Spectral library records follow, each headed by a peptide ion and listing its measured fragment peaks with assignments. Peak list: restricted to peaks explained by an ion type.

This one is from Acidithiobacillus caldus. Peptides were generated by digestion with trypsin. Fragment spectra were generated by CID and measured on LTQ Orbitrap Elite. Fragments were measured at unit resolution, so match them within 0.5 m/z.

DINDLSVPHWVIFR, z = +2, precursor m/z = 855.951
m/z=720.48, h=8, ann=y5
m/z=739.42, h=11, ann=b7-H2O
m/z=837.48, h=26, ann=b8-NH3
m/z=846.94, h=31, ann=p-H2O(2+)
m/z=954.58, h=100, ann=y7
m/z=1053.64, h=16, ann=y8
m/z=1140.68, h=21, ann=y9
Conf.: 90%

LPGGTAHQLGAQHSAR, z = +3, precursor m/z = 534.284
m/z=381.65, h=2, ann=b8(2+)
m/z=464.34, h=6, ann=y14(3+)
m/z=490.94, h=9, ann=y15-H2O(3+) or y15-NH3(3+)
m/z=496.79, h=100, ann=y15(3+)
m/z=502.56, h=2, ann=b11(2+)
m/z=696.14, h=29, ann=y14(2+)
m/z=726.34, h=3, ann=y7
m/z=727.35, h=2, ann=y7 M+1
m/z=744.78, h=13, ann=y15(2+)
Conf.: 99%

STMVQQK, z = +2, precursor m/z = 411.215
m/z=161.02, h=5, ann=a2
m/z=189.22, h=13, ann=b2
m/z=275.17, h=2, ann=y2
m/z=302.12, h=7, ann=b3-H2O
m/z=317.13, h=10, ann=y5(2+)
m/z=320.03, h=15, ann=b3
m/z=367.85, h=3, ann=y6(2+)
m/z=391.20, h=2, ann=a4
m/z=402.28, h=100, ann=p-H2O(2+)
m/z=419.34, h=2, ann=b4
m/z=502.28, h=17, ann=y4
m/z=503.22, h=2, ann=y4 M+1
m/z=633.38, h=45, ann=y5
m/z=634.33, h=6, ann=y5 M+1
Conf.: 99%